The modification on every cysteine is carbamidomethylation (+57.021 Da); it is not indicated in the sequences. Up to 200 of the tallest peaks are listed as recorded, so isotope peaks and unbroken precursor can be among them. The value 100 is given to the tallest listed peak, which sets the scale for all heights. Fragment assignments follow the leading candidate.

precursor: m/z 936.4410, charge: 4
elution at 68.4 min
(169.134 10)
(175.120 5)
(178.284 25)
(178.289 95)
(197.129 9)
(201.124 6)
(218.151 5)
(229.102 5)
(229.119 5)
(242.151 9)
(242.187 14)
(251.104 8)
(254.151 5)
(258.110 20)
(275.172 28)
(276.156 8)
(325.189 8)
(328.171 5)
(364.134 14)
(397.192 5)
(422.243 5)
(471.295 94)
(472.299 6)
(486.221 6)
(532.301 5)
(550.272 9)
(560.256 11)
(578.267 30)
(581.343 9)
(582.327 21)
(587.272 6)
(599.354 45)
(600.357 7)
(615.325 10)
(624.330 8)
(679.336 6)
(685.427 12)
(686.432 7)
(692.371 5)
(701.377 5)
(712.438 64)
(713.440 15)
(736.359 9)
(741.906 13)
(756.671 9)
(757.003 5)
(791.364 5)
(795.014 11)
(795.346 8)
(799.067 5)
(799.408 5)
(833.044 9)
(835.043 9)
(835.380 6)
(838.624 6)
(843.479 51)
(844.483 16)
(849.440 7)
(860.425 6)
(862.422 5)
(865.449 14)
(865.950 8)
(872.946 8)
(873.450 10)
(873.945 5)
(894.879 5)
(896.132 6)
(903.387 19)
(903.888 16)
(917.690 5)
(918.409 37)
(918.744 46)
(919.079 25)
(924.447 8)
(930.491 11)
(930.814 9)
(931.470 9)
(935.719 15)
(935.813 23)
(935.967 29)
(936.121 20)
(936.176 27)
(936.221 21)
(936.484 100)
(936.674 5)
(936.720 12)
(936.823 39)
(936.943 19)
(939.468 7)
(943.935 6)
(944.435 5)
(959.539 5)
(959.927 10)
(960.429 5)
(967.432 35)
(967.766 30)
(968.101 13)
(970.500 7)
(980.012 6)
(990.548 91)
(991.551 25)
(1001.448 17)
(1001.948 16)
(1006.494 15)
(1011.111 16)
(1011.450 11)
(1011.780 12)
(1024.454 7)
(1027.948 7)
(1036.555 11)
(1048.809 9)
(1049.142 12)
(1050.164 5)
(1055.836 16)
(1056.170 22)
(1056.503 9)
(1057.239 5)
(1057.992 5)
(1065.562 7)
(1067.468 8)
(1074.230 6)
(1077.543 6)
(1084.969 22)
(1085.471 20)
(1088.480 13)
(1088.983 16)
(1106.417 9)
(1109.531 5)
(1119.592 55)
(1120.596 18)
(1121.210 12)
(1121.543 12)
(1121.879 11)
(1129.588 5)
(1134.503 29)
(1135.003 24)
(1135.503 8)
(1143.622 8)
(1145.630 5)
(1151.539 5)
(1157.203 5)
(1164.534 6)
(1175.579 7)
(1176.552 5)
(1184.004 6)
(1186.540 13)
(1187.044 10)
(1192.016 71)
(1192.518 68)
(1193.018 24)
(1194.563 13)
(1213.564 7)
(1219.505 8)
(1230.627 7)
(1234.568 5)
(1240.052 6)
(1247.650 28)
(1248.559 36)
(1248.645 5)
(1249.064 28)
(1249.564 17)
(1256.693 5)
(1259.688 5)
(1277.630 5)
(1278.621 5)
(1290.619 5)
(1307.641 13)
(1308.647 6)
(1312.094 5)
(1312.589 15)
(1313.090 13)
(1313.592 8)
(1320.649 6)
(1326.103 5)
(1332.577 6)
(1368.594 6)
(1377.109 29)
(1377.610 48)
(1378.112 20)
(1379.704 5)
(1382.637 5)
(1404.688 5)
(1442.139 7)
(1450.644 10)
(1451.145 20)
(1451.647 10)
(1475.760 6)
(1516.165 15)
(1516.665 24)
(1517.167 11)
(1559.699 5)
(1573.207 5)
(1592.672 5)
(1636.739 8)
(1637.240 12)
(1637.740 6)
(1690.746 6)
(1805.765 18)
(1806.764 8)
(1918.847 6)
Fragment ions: y2 218.151, y3 275.172, y5 471.295, y6 599.354, y7 712.438, y8 843.479, y8++ 422.243, y9 990.548, y10 1119.592, y11 1247.650, y11++ 624.330, y13 1475.760, y22++ 1176.552, y29+++ 1055.836, y31+++ 1121.210, b2 251.104, b5 578.267, b10 1164.534, b19++ 1027.948, b20++ 1084.969, b21++ 1134.503, b22++ 1192.016, b23++ 1248.559, b24++ 1312.589, b25++ 1377.109, b26++ 1450.644, b27++ 1516.165, b29++ 1636.739, y2-NH3 201.124, y6-NH3 582.327, y11-NH3 1230.627, y11-H2O++ 615.325, b3-H2O 364.134, b5-H2O 560.256, b23-NH3++ 1240.052, b25-NH3++ 1368.594, b26-NH3++ 1442.139, a5 550.272, PV-CO internal 169.134, PV internal 197.129, MP internal 229.102, DI internal 229.119, IQ internal 242.151, PVG internal 254.151, QE internal 258.110, QPV internal 325.189, MPV internal 328.171, DIQE internal 486.221, PMMNI internal 587.272, y5 isotope 472.299, y6 isotope 600.357, y7 isotope 713.440, y8 isotope 844.483, y9 isotope 991.551, y29+++ isotope 1056.170, y29+++ 2nd isotope 1056.503, b20++ isotope 1085.471, y10 isotope 1120.596, y31+++ isotope 1121.543, y31+++ 2nd isotope 1121.879, b21++ isotope 1135.003, b21++ 2nd isotope 1135.503, b22++ isotope 1192.518, b22++ 2nd isotope 1193.018, y11 isotope 1248.645, b23++ isotope 1249.064, b23++ 2nd isotope 1249.564, b24++ isotope 1313.090, b24++ 2nd isotope 1313.592, b25++ isotope 1377.610, b25++ 2nd isotope 1378.112, b26++ isotope 1451.145, b26++ 2nd isotope 1451.647, b27++ isotope 1516.665, b27++ 2nd isotope 1517.167, b29++ isotope 1637.240, b29++ 2nd isotope 1637.740
First choice: YSMPVPMMNIINGGEHADN(-nh3)NVDIQEFMIQPVGAK
How sure: 15%
Lower-ranked matches: YSMPVPMMNIIN(-nh3)GGEHADNNVDIQEFMIQPVGAK 15%
These differ only in where the modification sits.

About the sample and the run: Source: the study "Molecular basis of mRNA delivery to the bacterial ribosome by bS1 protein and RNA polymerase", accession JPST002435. Biological source: Escherichia coli. Experimental condition: fraction: peptide SEC fraction 6. For digestion, trypsin was used. The instrument in this experiment was Orbitrap Fusion Lumos; ions were fragmented by HCD.